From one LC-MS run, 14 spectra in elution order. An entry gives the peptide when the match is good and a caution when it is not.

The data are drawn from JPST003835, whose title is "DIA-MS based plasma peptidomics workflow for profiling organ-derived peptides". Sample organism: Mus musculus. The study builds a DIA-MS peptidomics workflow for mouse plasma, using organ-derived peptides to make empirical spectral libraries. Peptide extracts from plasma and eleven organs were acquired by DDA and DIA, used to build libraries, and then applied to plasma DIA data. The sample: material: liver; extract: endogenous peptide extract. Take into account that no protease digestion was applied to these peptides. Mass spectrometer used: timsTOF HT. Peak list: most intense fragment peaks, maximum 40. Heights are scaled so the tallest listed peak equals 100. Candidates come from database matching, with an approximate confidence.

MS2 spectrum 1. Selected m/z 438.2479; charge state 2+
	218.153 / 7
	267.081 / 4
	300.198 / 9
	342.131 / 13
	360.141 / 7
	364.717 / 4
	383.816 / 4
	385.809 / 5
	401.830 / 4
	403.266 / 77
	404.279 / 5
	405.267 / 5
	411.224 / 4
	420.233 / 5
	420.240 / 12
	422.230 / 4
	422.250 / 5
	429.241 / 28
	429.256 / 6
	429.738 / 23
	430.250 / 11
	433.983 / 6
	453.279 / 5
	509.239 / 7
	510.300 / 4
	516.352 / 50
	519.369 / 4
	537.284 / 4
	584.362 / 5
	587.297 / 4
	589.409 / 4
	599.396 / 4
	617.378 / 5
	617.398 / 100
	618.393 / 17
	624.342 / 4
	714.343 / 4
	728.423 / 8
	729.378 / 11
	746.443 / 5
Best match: EETIGKAK (confidence 0.99)
Calculated monoisotopic mass: 874.4760 Da; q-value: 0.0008; Protein: Alpha-aminoadipic semialdehyde dehydrogenase (Aldh7a1, Q9DBF1); Species: Mus musculus; Measured neutral mass: 874.481 Da
Labelled peaks:
218.153 y2
403.266 y4
516.352 y5
617.398 y6
746.443 y7
360.141 b3
729.378 b7
599.396 y6-H2O
300.198 y6-H2O^2
728.423 y7-H2O
364.717 y7-H2O^2
342.131 b3-H2O
429.241 precursor-H2O^2
429.738 precursor-NH3^2

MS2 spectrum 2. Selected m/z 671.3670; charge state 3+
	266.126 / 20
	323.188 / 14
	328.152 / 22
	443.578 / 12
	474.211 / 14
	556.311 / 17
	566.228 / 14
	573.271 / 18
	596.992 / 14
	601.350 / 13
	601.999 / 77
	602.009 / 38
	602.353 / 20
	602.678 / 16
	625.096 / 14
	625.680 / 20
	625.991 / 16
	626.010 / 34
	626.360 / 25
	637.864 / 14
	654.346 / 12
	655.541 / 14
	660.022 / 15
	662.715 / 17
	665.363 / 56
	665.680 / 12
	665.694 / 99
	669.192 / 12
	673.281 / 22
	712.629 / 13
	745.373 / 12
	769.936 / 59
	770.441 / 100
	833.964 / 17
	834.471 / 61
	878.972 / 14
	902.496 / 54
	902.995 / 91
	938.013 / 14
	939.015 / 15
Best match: HAHQPLHSQPQGHRLLR (confidence 0.90)
Calculated monoisotopic mass: 2011.0725 Da; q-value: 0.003; Protein: Pleckstrin homology-like domain family A member 1 (Phlda1, Q62392); Species: Mus musculus; Measured neutral mass: 2011.079 Da
Labelled peaks:
769.936 y13^2
833.964 y14^2
556.311 y14^3
902.496 y15^2
601.999 y15^3
938.013 y16^2
625.680 y16^3
328.152 b3-H2O
665.363 precursor-H2O^3
665.694 precursor-NH3^3
626.010 y16^3+i
770.441 y13^2+i
902.995 y15^2+i

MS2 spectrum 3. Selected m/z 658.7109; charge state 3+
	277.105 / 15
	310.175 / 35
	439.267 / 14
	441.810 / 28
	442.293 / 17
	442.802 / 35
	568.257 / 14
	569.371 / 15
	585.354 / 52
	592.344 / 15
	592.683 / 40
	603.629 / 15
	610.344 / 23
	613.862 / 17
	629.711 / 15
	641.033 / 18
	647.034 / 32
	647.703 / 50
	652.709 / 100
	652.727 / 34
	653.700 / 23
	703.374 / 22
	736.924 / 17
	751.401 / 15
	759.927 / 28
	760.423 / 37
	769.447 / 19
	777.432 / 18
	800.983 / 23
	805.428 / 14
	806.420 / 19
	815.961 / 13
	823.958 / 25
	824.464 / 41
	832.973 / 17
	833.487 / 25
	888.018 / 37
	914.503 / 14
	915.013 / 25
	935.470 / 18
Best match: AQKKLGKKTGEGFYKYK (confidence 0.99)
Calculated monoisotopic mass: 1973.1098 Da; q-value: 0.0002; Protein: Hydroxyacyl-coenzyme A dehydrogenase, mitochondrial (Hadh, Q61425); Species: Mus musculus; Measured neutral mass: 1973.111 Da
Labelled peaks:
310.175 y2
805.428 y6
703.374 y12^2
759.927 y13^2
823.958 y14^2
888.018 y15^2
592.344 y15^3
569.371 b5
585.354 b11^2
613.862 b12^2
832.973 b15^2
914.503 b16^2
751.401 y13-NH3^2
439.267 b4-NH3
760.423 b14-NH3^2
824.464 b15-NH3^2
652.709 precursor-H2O^3

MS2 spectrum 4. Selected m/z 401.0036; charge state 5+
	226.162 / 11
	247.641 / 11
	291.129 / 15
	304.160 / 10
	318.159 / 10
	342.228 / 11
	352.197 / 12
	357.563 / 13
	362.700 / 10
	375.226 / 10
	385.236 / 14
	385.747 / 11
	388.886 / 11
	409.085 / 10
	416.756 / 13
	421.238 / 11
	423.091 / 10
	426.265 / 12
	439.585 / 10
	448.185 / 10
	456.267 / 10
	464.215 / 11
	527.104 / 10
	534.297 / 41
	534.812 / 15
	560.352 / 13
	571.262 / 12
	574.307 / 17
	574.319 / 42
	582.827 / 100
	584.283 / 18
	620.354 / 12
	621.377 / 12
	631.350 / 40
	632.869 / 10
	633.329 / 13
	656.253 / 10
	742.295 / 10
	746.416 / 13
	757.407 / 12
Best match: HGNSADSAPPPGRHGQLFR (confidence 0.90)
Calculated monoisotopic mass: 1999.9725 Da; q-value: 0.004; Protein: NLR family member X1 (Nlrx1, Q3TL44); Species: Mus musculus; Measured neutral mass: 1999.982 Da
Labelled peaks:
620.354 y5
757.407 y6
534.297 y9^2
582.827 y10^2
388.886 y10^3
631.350 y11^2
421.238 y11^3
574.307 y10-NH3^2

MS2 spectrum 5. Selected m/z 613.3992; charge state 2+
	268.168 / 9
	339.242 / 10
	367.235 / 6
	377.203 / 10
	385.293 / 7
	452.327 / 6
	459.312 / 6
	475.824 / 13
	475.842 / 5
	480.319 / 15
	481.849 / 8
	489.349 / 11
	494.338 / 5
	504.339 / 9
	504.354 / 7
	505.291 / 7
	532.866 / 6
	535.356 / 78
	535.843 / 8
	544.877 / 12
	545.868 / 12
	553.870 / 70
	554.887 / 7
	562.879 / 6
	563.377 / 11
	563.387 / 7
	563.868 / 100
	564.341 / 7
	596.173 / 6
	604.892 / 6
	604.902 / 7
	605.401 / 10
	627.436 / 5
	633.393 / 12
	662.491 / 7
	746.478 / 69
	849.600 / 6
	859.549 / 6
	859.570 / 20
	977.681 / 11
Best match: VGPLIIKKKET (confidence 0.99)
Calculated monoisotopic mass: 1224.7806 Da; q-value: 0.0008; Protein: CDGSH iron-sulfur domain-containing protein 1 (Cisd1, Q91WS0); Species: Mus musculus; Measured neutral mass: 1224.784 Da
Labelled peaks:
377.203 y3
505.291 y4
633.393 y5
746.478 y6
859.570 y7
535.356 y9^2
563.868 y10^2
367.235 b4
480.319 b5
849.600 b8
977.681 b9
489.349 b9^2
553.870 b10^2
339.242 a4
452.327 a5
604.892 precursor-NH3^2
268.168 int GPL
385.293 int KKK

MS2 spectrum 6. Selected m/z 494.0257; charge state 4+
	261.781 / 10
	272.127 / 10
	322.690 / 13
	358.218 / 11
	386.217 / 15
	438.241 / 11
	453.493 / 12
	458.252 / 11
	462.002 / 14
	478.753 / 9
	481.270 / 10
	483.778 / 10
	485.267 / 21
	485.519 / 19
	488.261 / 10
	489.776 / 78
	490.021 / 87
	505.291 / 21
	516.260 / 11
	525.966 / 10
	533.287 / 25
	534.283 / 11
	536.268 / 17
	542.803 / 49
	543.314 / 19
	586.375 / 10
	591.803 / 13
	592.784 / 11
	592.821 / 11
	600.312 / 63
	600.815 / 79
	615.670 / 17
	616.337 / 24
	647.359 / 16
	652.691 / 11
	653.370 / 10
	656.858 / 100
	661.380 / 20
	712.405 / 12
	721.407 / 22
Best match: QRTFKLDYSRDRFLK (confidence 0.90)
Calculated monoisotopic mass: 1972.0643 Da; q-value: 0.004; Measured neutral mass: 1972.074 Da
Labelled peaks:
542.803 y8^2
600.312 y9^2
656.858 y10^2
438.241 y10^3
386.217 b3
533.287 b4
661.380 b5
534.283 y8-NH3^2
591.803 y9-NH3^2
516.260 b4-NH3
358.218 a3
505.291 a4
489.776 precursor-NH3^4
600.815 y9^2+i

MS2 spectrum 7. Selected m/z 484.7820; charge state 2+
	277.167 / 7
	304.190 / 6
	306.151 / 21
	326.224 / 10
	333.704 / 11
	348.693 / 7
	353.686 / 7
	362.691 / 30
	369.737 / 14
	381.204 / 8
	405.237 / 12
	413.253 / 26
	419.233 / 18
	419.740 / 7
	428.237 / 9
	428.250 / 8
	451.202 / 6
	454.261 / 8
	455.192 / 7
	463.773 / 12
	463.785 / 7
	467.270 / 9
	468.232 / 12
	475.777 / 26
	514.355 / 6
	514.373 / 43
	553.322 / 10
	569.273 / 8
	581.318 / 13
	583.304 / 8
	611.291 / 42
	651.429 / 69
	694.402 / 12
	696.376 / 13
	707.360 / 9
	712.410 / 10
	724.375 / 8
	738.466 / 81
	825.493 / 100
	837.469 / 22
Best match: [+42.0106]-TSSHRLLL (confidence 0.99)
Calculated monoisotopic mass: 967.5451 Da; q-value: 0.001; Protein: Probable imidazolonepropionase (Amdhd1, Q9DBA8); Species: Mus musculus; Measured neutral mass: 967.549 Da
Labelled peaks:
514.373 y4
651.429 y5
326.224 y5^2
738.466 y6
369.737 y6^2
825.493 y7
413.253 y7^2
455.192 b4
611.291 b5
306.151 b5^2
724.375 b6
362.691 b6^2
837.469 b7
419.233 b7^2
707.360 b6-NH3
353.686 b6-H2O^2
475.777 precursor-H2O^2
381.204 int SHR
468.232 int SSHR

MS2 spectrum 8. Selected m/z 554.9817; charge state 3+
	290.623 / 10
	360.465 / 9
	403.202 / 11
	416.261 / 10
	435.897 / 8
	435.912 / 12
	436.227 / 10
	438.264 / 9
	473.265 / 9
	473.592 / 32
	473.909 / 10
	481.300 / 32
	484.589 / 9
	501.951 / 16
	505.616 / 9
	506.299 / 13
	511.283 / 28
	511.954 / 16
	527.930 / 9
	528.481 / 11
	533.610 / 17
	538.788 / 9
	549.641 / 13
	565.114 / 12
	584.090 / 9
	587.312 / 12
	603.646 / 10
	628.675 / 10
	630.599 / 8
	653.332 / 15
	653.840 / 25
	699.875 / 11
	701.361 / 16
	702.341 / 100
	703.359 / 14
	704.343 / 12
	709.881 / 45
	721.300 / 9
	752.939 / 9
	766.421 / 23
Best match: SRLTEDPNHRVLLL (confidence 0.90)
Calculated monoisotopic mass: 1661.9213 Da; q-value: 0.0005; Protein: Choline dehydrogenase, mitochondrial (Chdh, Q8BJ64); Species: Mus musculus; Measured neutral mass: 1661.923 Da
Labelled peaks:
481.300 y8^2
587.312 b5
702.341 b6
653.332 b11^2
709.881 b12^2
766.421 b13^2
701.361 b12-NH3^2

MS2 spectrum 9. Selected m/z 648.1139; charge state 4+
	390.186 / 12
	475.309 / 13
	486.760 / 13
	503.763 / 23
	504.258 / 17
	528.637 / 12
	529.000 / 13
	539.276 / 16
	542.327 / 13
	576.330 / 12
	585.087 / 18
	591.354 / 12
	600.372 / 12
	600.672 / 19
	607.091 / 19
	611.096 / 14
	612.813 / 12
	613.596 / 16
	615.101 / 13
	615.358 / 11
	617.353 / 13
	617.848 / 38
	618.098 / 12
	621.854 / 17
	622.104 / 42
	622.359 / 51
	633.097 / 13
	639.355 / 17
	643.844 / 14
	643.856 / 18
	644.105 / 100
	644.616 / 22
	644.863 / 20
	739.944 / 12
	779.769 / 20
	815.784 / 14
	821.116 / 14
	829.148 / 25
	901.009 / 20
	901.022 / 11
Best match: KTRAWFSEAFGKVKEKLKTTFS (confidence 0.90)
Calculated monoisotopic mass: 2588.4115 Da; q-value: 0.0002; Protein: Apolipoprotein C-I (Apoc1, P34928); Species: Mus musculus; Measured neutral mass: 2588.426 Da
Labelled peaks:
528.637 y14^3
600.672 y16^3
821.116 y21^3
503.763 b8^2
539.276 b9^2
612.813 b10^2
779.769 b20^3
643.856 precursor-NH3^4

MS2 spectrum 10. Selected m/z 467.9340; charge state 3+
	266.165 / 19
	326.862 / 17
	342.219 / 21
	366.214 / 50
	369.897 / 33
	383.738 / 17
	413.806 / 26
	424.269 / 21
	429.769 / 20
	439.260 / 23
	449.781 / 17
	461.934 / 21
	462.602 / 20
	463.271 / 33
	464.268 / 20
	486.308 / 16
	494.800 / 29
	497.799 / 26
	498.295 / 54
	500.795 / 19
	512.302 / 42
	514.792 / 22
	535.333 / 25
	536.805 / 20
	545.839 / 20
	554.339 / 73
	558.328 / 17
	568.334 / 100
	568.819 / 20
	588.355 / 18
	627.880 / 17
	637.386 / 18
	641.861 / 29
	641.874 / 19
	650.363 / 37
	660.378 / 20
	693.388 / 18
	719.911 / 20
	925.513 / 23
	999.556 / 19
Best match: HKGLVDKFPLFT (confidence 0.99)
Calculated monoisotopic mass: 1400.7816 Da; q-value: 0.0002; Protein: Glycerol-3-phosphate dehydrogenase [NAD(+)], cytoplasmic (Gpd1, P13707); Species: Mus musculus; Measured neutral mass: 1400.780 Da
Labelled peaks:
568.819 y10^2
266.165 b2
535.333 b5
650.363 b6
925.513 b8
463.271 b8^2
568.334 b10^2
641.874 b11^2
461.934 precursor-H2O^3
486.308 int KFPL

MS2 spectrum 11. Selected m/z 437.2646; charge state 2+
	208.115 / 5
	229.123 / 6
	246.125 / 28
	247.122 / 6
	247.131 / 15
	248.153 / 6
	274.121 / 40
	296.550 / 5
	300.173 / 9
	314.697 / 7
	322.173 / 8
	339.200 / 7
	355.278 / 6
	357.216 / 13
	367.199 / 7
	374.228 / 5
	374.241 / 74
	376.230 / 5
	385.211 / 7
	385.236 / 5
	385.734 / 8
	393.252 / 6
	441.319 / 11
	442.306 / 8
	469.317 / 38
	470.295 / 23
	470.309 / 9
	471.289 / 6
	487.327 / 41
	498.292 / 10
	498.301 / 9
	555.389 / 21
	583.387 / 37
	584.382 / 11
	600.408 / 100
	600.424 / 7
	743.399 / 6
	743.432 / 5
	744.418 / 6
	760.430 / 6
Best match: SWLIKNL (confidence 0.80)
Measured neutral mass: 872.515 Da
Labelled peaks:
374.241 y3
487.327 y4
600.408 y5
274.121 b2
314.697 b5^2
229.123 y2-NH3
357.216 y3-NH3
469.317 y4-H2O
583.387 y5-NH3
385.236 y6-NH3^2
246.125 a2
300.173 int WL

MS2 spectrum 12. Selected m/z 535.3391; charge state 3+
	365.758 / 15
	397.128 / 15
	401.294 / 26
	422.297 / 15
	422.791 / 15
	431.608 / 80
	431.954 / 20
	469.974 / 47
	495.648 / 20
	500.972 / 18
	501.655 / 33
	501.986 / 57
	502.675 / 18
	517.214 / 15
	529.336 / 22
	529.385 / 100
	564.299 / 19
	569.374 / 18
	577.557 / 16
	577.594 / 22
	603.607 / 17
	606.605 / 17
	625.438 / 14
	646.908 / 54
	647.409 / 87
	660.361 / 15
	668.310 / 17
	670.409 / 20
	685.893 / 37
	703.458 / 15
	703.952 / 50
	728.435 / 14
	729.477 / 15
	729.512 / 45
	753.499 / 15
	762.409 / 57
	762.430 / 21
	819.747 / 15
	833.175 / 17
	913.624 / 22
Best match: TPLHEIALSIKLLR (confidence 0.99)
Calculated monoisotopic mass: 1602.9821 Da; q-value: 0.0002; Protein: ATP-dependent RNA helicase A (Dhx9, O70133); Species: Mus musculus; Measured neutral mass: 1602.995 Da
Labelled peaks:
401.294 y3
529.385 y4
729.512 y6
913.624 y8
646.908 y11^2
431.608 y11^3
703.458 y12^2
501.655 y13^3
762.409 b7
625.438 y5-NH3
569.374 y10-H2O^2
529.336 precursor-H2O^3
501.986 y13^3+i

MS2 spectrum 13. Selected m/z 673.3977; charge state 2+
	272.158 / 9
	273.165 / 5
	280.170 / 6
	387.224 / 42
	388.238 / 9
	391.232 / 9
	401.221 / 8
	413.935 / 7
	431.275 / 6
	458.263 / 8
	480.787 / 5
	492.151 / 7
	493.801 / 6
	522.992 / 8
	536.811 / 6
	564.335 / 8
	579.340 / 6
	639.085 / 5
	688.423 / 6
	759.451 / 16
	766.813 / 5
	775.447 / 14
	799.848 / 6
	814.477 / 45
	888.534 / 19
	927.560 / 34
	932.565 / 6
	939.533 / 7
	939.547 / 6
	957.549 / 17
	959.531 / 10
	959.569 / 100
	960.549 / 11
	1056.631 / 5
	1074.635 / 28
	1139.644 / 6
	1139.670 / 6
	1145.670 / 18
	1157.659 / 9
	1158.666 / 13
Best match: SIAFISRLAPTVA (confidence 0.99)
Calculated monoisotopic mass: 1344.7765 Da; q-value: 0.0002; Protein: Transmembrane protein 33 (Tmem33, Q9CR67); Species: Mus musculus; Measured neutral mass: 1344.781 Da
Labelled peaks:
387.224 y4
458.263 y5
814.477 y8
927.560 y9
1074.635 y10
1145.670 y11
272.158 b3
775.447 b7
888.534 b8
959.569 b9
1056.631 b10
1157.659 b11
579.340 b11^2
564.335 y11-H2O^2
401.221 b4-H2O
1139.670 b11-H2O

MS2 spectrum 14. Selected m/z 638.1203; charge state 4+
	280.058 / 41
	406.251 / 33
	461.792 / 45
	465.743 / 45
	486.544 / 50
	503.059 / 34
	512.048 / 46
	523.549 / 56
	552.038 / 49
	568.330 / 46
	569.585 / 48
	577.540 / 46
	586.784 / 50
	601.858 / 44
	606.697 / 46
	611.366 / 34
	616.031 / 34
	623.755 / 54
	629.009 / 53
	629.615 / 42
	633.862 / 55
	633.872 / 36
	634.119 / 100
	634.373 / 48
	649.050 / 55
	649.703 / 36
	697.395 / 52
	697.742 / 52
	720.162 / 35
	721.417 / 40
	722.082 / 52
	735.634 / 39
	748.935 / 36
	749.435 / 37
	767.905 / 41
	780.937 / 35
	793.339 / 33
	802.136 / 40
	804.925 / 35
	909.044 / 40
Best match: LARWGPKMLLLRLEHQFALKE (confidence 0.60)
Measured neutral mass: 2548.452 Da
Labelled peaks:
748.935 y12^2
697.395 b17^3
633.862 precursor-NH3^4
749.435 y12^2+i